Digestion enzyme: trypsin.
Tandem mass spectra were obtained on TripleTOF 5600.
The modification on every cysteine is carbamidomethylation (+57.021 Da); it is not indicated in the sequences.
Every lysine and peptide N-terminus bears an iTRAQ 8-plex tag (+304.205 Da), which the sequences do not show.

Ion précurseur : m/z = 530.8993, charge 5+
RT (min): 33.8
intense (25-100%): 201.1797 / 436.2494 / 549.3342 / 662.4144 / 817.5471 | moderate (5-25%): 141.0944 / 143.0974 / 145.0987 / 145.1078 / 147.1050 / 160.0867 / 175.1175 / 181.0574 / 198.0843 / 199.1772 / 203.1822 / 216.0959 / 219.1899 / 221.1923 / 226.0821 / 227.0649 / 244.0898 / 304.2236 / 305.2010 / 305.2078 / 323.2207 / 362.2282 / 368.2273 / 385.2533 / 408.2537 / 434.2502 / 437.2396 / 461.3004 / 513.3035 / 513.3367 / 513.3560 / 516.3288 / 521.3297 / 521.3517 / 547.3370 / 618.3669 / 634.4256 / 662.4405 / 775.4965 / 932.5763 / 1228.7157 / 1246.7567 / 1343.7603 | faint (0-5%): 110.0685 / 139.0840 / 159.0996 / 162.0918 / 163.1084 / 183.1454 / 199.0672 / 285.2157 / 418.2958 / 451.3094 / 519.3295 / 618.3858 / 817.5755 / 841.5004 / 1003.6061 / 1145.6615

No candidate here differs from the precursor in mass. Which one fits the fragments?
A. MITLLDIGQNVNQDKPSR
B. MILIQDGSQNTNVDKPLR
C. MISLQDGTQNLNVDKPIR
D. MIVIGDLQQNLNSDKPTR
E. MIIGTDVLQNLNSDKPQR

Candidate B. Match counts for b and y ions: 3 for A, 9 for B, 7 for C, 3 for D and 4 for E.

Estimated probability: 99%
What each peak is:
436.2494  b1
549.3342  b2
662.4144  b3
817.5471  y4
385.2533  y3
305.2078  whole tag
175.1175  y1
408.2537  a1
521.3297  a2
932.5763  y5
216.0959  internal SQ
198.0843  internal SQ-H2O
368.2273  y3-NH3
775.4965  b4
1343.7603  y9-NH3
1228.7157  y8-H2O
634.4256  a3
516.3288  y6++
244.0898  internal QD